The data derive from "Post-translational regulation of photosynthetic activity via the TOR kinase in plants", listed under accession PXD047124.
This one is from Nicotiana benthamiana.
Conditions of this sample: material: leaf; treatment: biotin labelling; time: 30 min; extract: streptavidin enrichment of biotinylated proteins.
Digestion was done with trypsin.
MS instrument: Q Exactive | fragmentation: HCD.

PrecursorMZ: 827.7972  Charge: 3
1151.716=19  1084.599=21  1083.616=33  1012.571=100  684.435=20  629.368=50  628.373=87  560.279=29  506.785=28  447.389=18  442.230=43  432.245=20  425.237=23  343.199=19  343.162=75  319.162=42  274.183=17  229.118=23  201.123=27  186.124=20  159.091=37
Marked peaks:
1012.571,y(10)+
628.373,y(6)+
343.162,b(3)+
442.230,b(4)+
319.162,y(3)+
159.091,imm(W)
1083.616,y(11)+
506.785,y(10)++
201.123,a(2)+
425.237,int(PVIN[+0.9840])
229.118,b(2)+
432.245,y(4)+
186.124,y(2)-H2O+
Call: DLNVIGFGLIGWLAPSSIPVIN[+0.9840]GK (prob. 90%)
Precursor error: +0.8 ppm
Explained intensity: 74%
Observed mass: 2480.370 Da